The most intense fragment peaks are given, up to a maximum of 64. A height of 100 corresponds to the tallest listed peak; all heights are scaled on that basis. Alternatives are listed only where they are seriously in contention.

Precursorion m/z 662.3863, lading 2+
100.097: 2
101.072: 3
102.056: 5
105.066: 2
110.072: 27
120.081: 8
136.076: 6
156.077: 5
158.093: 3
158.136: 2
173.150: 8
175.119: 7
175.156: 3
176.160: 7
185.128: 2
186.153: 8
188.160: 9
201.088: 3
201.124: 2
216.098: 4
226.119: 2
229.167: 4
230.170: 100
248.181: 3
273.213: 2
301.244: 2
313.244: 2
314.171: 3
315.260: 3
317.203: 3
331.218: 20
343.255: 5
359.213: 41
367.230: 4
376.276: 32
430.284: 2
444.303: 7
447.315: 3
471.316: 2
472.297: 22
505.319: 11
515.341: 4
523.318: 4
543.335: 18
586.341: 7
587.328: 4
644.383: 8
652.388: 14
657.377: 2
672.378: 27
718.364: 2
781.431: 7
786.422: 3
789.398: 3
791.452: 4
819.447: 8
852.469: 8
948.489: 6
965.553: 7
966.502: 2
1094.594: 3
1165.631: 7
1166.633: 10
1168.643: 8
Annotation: immonium E (102.06), immonium F (120.08), internal LA (185.13), internal AE (201.09), intact tag (230.17), internal LAE (314.17), a1 (331.22), b1 (359.21), y1 (376.28), a2 (444.30), b2 (472.30), y2 (505.32), a3 (515.34), b3 (543.34), a4 (644.38), y3 (652.39), b4 (672.38), y4 (781.43), a5 (791.45), b5 (819.45), y5 (852.47), b6 (948.49), y6 (965.55)
First choice: [TMT6plex]-ELAEFEK[TMT6plex]
Match probability: 99%
PTMs: a TMT 6/10/11-plex tag on the N-terminus and a TMT 6/10/11-plex tag on K7; Chemical formula: C55[13C]8H100N10[15N]2O18; Precursor error: +7.0 ppm; Matched intensity: 66%; Cleavages seen: 6 of 6; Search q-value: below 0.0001; Source protein: Thialysine N-epsilon-acetyltransferase (Sat2, Q6P8J2); Observed mass: 1322.758 Da

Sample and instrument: The origin of the sample is Mus musculus. The sample: material: skeletal muscle. Digestion protease: trypsin. The instrument in this experiment was Q Exactive HF.